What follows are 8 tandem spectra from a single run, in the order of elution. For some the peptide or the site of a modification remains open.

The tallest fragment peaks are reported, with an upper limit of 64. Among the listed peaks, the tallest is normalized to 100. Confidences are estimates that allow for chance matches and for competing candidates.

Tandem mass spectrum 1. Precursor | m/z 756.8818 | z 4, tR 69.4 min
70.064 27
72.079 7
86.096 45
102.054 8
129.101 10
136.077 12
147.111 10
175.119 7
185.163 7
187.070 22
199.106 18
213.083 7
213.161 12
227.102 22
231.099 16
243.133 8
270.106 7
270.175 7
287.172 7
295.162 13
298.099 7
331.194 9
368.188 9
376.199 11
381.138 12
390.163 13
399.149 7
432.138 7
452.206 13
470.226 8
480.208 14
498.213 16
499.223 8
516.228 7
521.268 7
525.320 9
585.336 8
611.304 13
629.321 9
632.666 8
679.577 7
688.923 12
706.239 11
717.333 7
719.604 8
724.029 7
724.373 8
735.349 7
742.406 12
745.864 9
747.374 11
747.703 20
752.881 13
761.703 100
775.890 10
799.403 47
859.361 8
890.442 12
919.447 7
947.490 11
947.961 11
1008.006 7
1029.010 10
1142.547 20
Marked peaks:
* 175.119 = y1
* 376.199 = y5²⁺
* 890.442 = y14²⁺
* 947.490 = y16²⁺
* 1029.010 = y17²⁺
* 761.703 = y19³⁺
* 799.403 = y20³⁺
* 187.070 = b2
* 516.228 = b5
* 629.321 = b6
* 742.406 = b7
* 298.099 = b3-H2O
* 399.149 = b4-H2O
* 498.213 = b5-H2O
* 611.304 = b6-H2O
* 102.054 = a1
* 199.106 = int. PE-CO
* 213.161 = int. VL
* 227.102 = int. PE
* 231.099 = int. ET
* 390.163 = int. PEY
* 70.064 = immonium P
* 72.079 = immonium V
* 86.096 = immonium L/I
* 136.077 = immonium Y
Possible peptides:
#1 EGETVLLPEYGGTEVKLGDK(carb)DYHLYR | 15%
#2 EGETVLLPEYGGTEVK(carb)LGDKDYHLYR | 15%
#3 another sequence or form | 70%
Precursor neutral mass: 3023.498 Da

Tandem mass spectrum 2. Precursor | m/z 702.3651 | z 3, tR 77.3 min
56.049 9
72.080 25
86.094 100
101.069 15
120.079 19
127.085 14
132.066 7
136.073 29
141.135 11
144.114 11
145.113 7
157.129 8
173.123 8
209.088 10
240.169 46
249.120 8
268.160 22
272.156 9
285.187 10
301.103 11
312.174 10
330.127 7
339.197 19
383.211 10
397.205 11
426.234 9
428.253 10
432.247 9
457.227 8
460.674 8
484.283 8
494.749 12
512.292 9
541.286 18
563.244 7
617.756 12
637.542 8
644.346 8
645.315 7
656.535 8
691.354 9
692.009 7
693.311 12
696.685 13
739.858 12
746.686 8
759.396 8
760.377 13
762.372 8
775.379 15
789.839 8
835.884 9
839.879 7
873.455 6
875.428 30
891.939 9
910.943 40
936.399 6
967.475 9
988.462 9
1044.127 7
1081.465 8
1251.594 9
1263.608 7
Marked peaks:
* 312.174 = y2
* 383.211 = y3
* 541.286 = y5
* 759.396 = y7
* 988.462 = y9
* 739.858 = y13²⁺
* 775.379 = y14²⁺
* 875.428 = y16²⁺
* 910.943 = y17²⁺
* 967.475 = y18²⁺
* 285.187 = b2
* 428.253 = b8²⁺
* 268.160 = b2-NH3
* 339.197 = b3-NH3
* 426.234 = b4-NH3
* 144.114 = a1
* 696.685 = precursor-NH3³⁺
* 72.080 = immonium V
* 86.094 = immonium L/I
* 120.079 = immonium F
* 136.073 = immonium Y
Possible peptides:
#1 K(carb)LASLADLYVNDAFGTAHR | 90%
Elemental formula: C93H145N27O29; Precursor neutral mass: 2104.073 Da

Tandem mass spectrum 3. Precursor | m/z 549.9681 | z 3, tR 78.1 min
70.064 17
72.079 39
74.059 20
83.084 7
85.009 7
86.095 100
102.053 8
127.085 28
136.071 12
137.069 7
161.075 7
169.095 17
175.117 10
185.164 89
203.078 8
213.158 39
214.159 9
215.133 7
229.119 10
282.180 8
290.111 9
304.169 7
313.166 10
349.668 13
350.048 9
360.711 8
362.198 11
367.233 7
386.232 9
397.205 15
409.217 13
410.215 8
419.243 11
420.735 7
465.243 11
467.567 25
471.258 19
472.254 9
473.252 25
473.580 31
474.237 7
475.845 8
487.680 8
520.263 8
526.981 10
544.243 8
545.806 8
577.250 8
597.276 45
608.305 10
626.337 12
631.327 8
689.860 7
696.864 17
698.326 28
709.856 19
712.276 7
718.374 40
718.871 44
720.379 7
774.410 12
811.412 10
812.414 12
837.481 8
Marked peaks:
* 175.117 = y1
* 597.276 = y5
* 698.326 = y6
* 349.668 = y6²⁺
* 811.412 = y7
* 718.374 = y13²⁺
* 213.158 = b2
* 837.481 = b8
* 419.243 = b8²⁺
* 397.205 = y7-H2O²⁺
* 709.856 = y13-NH3²⁺
* 545.806 = b11-H2O²⁺
* 185.164 = a2
* 229.119 = int. S(fo)L
* 70.064 = immonium P
* 72.079 = immonium V
* 74.059 = immonium T
* 86.095 = immonium L/I
* 718.871 = y13²⁺ 13C
Possible peptides:
#1 VLPS(fo)LNGKLTGM(ox)AFR | 20%
#2 VLPSLNGK(fo)LTGM(ox)AFR | 20%
#3 another sequence or form | 60%
Precursor neutral mass: 1646.882 Da

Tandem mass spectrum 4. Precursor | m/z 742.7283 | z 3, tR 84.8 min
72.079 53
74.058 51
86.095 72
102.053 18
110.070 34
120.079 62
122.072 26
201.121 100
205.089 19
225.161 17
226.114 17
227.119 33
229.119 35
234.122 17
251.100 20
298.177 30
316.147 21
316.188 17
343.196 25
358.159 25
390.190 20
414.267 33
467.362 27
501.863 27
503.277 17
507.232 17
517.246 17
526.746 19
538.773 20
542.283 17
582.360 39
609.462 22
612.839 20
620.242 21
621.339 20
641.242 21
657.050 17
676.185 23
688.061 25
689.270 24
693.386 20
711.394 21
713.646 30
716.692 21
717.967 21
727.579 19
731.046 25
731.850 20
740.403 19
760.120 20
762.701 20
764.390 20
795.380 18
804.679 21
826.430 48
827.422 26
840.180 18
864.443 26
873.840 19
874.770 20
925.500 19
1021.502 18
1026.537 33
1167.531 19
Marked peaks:
* 74.058 = y1²⁺
* 414.267 = y4
* 582.360 = y6
* 711.394 = y7
* 826.430 = y8
* 925.500 = y9
* 1026.537 = y10
* 693.386 = y7-H2O
* 641.242 = b6-H2O
* 316.147 = a3
* 72.079 = immonium V
* 86.095 = immonium L/I
* 102.053 = immonium E
Possible peptides:
#1 (fo)-VDTNSNLLTTITVDEPAPGLK | 25%
#2 VDTNS(fo)NLLTTITVDEPAPGLK | 5%
#3 another sequence or form | 70%
Precursor neutral mass: 2225.163 Da

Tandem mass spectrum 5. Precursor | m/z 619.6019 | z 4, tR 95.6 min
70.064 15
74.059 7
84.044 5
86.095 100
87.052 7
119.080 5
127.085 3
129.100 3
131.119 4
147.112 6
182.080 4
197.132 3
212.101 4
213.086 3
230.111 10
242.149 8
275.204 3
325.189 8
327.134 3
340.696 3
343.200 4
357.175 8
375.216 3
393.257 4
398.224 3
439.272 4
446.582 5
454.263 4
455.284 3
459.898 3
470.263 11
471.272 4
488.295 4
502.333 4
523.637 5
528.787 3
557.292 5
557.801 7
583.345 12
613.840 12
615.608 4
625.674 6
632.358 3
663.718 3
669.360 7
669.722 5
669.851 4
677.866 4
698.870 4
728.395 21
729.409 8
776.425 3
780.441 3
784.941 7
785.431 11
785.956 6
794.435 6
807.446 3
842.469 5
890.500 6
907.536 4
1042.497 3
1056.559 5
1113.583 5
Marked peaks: nothing assigned
Possible peptides: no confident match
Precursor neutral mass: 2474.378 Da

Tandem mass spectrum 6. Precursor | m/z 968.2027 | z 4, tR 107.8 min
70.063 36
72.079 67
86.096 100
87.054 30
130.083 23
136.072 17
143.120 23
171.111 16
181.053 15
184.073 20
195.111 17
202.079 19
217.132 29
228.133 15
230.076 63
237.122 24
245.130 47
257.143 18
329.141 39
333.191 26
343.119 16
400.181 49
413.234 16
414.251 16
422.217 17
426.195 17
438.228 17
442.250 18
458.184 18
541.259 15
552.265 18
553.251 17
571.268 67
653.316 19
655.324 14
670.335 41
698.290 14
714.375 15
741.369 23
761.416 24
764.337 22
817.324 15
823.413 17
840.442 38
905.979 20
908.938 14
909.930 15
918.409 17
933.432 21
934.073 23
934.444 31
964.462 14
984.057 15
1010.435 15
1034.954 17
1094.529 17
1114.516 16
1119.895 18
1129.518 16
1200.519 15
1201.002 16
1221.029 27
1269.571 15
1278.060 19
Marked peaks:
* 333.191 = y2
* 655.324 = y5
* 552.265 = y9²⁺
* 230.076 = b2
* 329.141 = b3
* 458.184 = b4
* 571.268 = b5
* 670.335 = b6
* 741.369 = b7
* 840.442 = b8
* 553.251 = b5-H2O
* 653.316 = b6-NH3
* 823.413 = b8-NH3
* 87.054 = a1
* 202.079 = a2
* 171.111 = int. VA
* 400.181 = int. AVND
* 413.234 = int. ELVA
* 426.195 = int. VNDP
* 70.063 = immonium P
* 72.079 = immonium V
* 86.096 = immonium L/I
* 136.072 = immonium Y
Possible peptides:
#1 NDVELVAVNDPFITTDYMTYM(ox)FK(carb)FDSVHGQWK | 20%
#2 NDVELVAVNDPFITTDYM(ox)TYMFK(carb)FDSVHGQWK | 15%
#3 another sequence or form | 65%
Precursor neutral mass: 3868.782 Da

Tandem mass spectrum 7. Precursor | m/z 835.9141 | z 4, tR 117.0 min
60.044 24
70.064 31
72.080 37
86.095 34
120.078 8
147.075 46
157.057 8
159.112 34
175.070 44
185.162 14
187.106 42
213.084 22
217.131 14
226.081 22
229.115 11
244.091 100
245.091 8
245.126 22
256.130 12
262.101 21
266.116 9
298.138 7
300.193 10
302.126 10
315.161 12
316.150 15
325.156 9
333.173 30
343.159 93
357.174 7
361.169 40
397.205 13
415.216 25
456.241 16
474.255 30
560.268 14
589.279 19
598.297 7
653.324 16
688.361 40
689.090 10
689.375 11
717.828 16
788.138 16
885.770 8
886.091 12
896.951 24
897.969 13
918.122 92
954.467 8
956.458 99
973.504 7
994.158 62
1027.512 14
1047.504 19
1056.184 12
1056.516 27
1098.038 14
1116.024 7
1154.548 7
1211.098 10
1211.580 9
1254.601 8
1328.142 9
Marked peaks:
* 688.361 = y6
* 653.324 = y11²⁺
* 896.951 = y15²⁺
* 598.297 = y15³⁺
* 954.467 = y16²⁺
* 1047.504 = y17²⁺
* 1154.548 = y19²⁺
* 1211.098 = y20²⁺
* 1254.601 = y21²⁺
* 1328.142 = y22²⁺
* 885.770 = y22³⁺
* 918.122 = y23³⁺
* 956.458 = y24³⁺
* 994.158 = y25³⁺
* 175.070 = b2
* 262.101 = b3
* 361.169 = b4
* 474.255 = b5
* 589.279 = b6
* 1056.184 = b28³⁺
* 245.126 = y2-NH3
* 244.091 = b3-H2O
* 343.159 = b4-H2O
* 456.241 = b5-H2O
* 60.044 = a1
* 147.075 = a2
* 333.173 = a4
* 159.112 = int. SV-CO
* 187.106 = int. SV
* 213.084 = int. DP
* 229.115 = int. LD
* 298.138 = int. SLD-H2O
* 300.193 = int. SVL
* 316.150 = int. SLD
* 415.216 = int. SVLD
* 560.268 = int. PFSLD
* 70.064 = immonium P
* 72.080 = immonium V
* 86.095 = immonium L/I
* 120.078 = immonium F
* 1056.516 = b28³⁺ 13C
Possible peptides:
#1 SSSVLDPFSLDVWDPFKDFSVHFPSELSR | 75%
#2 another sequence or form | 25%
Precursor neutral mass: 3339.627 Da

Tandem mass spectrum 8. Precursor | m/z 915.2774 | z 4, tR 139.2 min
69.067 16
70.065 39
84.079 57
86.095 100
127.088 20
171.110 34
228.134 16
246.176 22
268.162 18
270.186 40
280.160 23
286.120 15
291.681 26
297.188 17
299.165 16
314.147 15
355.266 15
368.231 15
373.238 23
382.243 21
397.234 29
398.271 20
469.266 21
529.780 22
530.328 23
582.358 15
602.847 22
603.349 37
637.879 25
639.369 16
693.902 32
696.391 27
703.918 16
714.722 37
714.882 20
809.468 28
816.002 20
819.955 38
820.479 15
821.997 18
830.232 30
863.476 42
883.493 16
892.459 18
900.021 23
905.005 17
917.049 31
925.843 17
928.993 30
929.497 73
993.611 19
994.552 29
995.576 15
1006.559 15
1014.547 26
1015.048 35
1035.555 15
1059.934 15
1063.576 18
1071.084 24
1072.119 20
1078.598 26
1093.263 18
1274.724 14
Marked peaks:
* 246.176 = y2
* 530.328 = y5
* 529.780 = y9²⁺
* 714.882 = y13²⁺
* 819.955 = y15²⁺
* 863.476 = y16²⁺
* 928.993 = y17²⁺
* 1014.547 = y18²⁺
* 1071.084 = y19²⁺
* 171.110 = b2
* 270.186 = b3
* 582.358 = b7
* 639.369 = b8
* 696.391 = b9
* 809.468 = b10
* 994.552 = b12
* 1274.724 = b15-NH3
* 228.134 = int. GGI
* 398.271 = int. LIK(carb)
* 70.065 = immonium P
* 84.079 = immonium K-NH3
* 86.095 = immonium L/I
* 1015.048 = y18²⁺ 13C
Possible peptides:
#1 VAVLGAAGGIGQPLSLLIK(carb)MSPLVSALHLYDVANVK | 40%
#2 another sequence or form | 60%
Precursor neutral mass: 3657.080 Da

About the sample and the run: Species: Morus alba. Sample details: material: suspension culture cells; extract: total protein, phenol extraction, tryptic digest. Proteolytic enzyme: trypsin. MS instrument: 6550 iFunnel Q-TOF LC/MS | fragmentation: CID.